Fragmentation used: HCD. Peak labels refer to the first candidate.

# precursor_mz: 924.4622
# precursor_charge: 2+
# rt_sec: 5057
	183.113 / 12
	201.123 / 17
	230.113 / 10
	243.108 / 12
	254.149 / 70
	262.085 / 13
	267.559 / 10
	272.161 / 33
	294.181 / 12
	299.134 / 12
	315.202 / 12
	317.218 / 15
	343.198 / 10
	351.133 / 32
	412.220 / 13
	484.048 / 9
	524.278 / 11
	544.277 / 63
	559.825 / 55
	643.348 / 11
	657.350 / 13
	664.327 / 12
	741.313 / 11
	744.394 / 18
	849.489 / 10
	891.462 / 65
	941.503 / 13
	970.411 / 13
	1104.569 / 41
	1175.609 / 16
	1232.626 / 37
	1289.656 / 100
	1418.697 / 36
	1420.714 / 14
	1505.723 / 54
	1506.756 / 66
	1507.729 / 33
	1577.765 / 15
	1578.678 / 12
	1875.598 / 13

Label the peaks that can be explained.
y(2) +FK 294.181 | y(4) +SY 544.277 | y(5) +V 643.348 | y(6) +T 744.394 | y(7) +F 891.462 | y(9) +NV 1104.569 | y(10) +A 1175.609 | y(11) +G 1232.626 | y(12) +G 1289.656 | y(13) +E 1418.697 | y(14) +S 1505.723 | b(2) +IS 201.123 | b(3) +A 272.161 | b(4) +A 343.198 | b(2)-H2O 183.113 | b(3)-H2O 254.149 | b(5)-H2O 412.220 | a(4) 315.202 | int. SAA 230.113 | int. GAN 243.108

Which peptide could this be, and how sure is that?
ISAASEGGANVFTVSYFK
Assignment confidence: 99%

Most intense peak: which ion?
m/z: 1289.656 | Ion: y(12) | Description: the last 12 residues (GGANVFTVSYFK), charge 1+